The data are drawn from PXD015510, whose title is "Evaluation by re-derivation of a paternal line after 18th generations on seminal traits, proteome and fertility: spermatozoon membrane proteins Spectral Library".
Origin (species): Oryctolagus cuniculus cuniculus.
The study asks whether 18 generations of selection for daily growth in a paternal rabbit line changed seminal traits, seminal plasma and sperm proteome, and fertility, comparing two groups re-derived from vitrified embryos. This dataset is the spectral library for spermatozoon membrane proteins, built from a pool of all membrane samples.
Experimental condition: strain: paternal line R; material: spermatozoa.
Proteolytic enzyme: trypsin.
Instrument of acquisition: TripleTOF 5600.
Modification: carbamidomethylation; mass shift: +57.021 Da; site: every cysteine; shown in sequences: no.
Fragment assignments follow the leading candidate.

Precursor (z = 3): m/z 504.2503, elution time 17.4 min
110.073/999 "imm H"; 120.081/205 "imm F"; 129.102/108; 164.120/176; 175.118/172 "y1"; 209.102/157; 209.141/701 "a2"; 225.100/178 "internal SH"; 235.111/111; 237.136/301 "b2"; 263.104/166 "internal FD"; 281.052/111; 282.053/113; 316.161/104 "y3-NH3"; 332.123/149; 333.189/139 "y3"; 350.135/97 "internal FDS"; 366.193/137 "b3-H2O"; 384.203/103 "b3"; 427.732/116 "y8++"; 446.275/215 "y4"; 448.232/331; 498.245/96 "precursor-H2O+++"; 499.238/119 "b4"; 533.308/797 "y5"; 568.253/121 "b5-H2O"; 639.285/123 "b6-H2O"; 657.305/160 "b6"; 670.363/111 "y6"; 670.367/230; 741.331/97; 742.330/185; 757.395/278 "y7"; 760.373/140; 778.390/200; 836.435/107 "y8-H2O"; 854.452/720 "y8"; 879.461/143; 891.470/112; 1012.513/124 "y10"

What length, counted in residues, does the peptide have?
14 amino acid residues.

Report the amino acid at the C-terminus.
That is arginine (R).

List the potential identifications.
HVFDSAPSHSISAR (high, 99%)

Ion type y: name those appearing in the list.
y1, y3, y4, y5, y6, y7, y8 and y10.

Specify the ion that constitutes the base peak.
m/z 110.073 is identified as imm H, representing the immonium ion of histidine.